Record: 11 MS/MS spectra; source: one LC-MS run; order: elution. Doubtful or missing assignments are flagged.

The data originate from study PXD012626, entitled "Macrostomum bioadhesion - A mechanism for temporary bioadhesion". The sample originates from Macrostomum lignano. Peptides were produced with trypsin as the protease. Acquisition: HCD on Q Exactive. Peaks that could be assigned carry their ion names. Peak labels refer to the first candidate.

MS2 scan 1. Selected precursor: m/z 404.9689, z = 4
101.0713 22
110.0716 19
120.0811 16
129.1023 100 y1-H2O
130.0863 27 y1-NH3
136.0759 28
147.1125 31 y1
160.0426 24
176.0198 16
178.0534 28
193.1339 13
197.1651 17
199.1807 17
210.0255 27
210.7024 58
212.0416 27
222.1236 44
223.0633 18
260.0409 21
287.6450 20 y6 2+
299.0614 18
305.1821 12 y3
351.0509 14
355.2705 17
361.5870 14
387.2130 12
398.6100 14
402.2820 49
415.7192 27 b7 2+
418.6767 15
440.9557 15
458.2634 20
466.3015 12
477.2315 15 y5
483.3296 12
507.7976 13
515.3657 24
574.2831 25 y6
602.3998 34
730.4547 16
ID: KIGNTC(cam)RIVPGDSAK selected as M+1
How sure: 85%
Also possible: anything else, 15%
Monoisotopic mass: 1614.8512 Da
Matched intensity: 27%

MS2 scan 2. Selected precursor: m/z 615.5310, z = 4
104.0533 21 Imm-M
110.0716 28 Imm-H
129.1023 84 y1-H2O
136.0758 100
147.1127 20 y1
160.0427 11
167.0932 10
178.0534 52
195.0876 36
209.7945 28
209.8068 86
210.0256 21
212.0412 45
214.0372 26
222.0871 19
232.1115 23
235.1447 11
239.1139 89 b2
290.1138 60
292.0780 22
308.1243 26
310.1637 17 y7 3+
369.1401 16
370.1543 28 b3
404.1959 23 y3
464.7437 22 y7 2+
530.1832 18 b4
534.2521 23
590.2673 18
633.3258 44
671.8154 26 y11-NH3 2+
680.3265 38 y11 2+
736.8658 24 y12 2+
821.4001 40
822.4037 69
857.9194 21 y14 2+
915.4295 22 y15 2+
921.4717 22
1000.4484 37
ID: THMC(cam)VDNQIQTSDRRPDC(cam)PK selected as M+1
How sure: 99%
Monoisotopic mass: 2457.0947 Da
Matched intensity: 36%

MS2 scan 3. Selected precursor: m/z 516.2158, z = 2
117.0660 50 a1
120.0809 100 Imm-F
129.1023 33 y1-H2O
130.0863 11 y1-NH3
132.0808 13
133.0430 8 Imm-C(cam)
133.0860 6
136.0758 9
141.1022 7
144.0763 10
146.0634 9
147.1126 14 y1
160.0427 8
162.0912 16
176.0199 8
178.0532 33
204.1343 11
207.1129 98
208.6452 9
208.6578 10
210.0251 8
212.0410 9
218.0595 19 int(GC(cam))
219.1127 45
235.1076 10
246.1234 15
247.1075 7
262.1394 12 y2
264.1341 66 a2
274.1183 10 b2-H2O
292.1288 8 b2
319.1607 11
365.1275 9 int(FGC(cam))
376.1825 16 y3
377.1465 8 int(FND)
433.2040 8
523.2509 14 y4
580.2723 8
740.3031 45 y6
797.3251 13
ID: (cam)-SFGC(cam)FNDK
How sure: 60%
Also possible: SFGC(cam)FND(cam)K, 15%; anything else, 25%

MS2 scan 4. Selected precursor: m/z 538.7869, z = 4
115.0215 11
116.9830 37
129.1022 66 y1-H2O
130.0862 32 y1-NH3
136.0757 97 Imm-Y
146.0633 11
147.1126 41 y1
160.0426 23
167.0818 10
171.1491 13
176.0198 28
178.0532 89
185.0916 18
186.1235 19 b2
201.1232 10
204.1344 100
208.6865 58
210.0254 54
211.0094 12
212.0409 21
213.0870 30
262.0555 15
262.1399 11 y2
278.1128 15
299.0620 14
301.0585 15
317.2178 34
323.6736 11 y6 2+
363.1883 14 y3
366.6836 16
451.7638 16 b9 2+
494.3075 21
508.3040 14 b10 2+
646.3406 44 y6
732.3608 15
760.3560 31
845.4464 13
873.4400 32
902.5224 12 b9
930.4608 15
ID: KGARFVSVGIYNPDPSVTDK selected as M+2
How sure: 90%
Monoisotopic mass: 2149.1168 Da
Matched intensity: 33%

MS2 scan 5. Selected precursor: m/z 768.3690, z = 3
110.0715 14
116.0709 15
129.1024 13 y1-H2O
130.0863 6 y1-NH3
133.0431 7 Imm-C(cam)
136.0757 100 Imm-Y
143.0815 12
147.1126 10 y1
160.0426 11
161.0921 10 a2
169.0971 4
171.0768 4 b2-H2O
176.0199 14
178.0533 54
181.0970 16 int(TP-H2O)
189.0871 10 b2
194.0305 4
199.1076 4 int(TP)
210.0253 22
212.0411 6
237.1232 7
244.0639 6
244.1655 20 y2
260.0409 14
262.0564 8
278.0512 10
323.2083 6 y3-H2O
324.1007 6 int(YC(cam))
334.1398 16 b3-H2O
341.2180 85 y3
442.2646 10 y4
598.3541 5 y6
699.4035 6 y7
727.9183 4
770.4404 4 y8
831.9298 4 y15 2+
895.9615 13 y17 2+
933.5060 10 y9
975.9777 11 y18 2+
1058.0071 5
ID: STYC(cam)GASWRNSVYATGVTPPK selected as M+1
How sure: 99%
Monoisotopic mass: 2301.0848 Da
Matched intensity: 64%

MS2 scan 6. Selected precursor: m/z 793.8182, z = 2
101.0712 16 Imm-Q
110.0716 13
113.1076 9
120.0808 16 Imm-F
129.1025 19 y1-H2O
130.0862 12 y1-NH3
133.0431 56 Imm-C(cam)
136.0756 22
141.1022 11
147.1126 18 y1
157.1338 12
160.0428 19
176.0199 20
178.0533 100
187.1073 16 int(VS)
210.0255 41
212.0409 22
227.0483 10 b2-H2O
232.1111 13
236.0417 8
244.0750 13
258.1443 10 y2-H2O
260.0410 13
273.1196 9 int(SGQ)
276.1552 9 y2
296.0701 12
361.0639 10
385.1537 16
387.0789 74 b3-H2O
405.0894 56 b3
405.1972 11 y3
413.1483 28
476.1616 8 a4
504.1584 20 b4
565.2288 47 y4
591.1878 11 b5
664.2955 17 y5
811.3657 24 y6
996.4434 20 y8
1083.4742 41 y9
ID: C(pyrocam)TC(cam)VSGQFVC(cam)EEK
How sure: 75%
Also possible: anything else, 25%

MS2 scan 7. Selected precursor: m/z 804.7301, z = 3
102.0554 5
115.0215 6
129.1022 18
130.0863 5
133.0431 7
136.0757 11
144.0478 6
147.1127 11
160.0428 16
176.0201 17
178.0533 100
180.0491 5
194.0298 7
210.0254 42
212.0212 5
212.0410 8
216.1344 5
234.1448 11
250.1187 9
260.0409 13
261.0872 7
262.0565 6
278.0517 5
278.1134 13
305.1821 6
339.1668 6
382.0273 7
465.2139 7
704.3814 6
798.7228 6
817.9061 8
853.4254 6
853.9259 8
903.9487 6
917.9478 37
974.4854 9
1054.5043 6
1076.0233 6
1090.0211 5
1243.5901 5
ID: no reliable match

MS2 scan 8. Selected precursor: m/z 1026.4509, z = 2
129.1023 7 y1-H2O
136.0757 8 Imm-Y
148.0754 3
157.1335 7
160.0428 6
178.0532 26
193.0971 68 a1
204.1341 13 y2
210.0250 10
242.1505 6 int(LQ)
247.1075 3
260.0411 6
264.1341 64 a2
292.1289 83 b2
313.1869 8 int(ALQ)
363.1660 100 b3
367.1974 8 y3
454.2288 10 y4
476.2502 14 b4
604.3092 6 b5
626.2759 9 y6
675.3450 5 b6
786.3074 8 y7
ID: (cam)-YAALQAGVQC(cam)FC(cam)GDSYGK
How sure: 75%
Also possible: anything else, 25%

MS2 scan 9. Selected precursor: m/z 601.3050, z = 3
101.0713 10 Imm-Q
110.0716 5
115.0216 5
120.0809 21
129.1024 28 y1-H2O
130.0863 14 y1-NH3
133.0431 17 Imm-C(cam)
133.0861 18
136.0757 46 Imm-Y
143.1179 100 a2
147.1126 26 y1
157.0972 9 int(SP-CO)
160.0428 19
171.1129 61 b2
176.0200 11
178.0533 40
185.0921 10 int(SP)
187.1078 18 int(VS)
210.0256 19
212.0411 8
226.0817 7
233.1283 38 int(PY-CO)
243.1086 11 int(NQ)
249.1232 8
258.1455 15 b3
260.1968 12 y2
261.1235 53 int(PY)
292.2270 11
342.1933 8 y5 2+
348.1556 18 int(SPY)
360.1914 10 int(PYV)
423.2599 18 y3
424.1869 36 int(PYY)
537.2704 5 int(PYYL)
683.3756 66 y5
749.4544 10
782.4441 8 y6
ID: AVSPYVNQC(cam)VPYYLK selected as M+1
How sure: 99%
Monoisotopic mass: 1799.8916 Da
Matched intensity: 78%

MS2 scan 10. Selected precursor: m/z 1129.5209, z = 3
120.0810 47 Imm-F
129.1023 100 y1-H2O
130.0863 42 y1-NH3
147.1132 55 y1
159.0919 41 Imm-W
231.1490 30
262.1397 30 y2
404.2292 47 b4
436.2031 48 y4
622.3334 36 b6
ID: KGFAFAGLQNSIEC(cam)WC(cam)GNQFGRYGSLSSDK selected as M+2
How sure: 45%
Also possible: KGFAFAGLQNSIEC(cam)WC(cam)GN(deam)QFGRYGSLSSDK selected as M+1, 5%; KGFAFAGLQN(deam)SIEC(cam)WC(cam)GNQFGRYGSLSSDK selected as M+1, 5%; anything else, 45%

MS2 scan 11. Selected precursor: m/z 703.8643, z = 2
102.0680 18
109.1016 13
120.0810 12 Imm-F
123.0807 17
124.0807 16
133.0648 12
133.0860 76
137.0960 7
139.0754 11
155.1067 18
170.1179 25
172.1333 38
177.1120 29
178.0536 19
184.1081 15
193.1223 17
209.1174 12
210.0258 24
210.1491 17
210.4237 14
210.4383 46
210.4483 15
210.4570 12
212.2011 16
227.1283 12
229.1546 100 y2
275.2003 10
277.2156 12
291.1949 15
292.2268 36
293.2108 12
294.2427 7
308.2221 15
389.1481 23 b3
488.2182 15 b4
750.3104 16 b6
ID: (cam)-AMEVFDLLTTPI
How sure: 35%
Also possible: anything else, 65%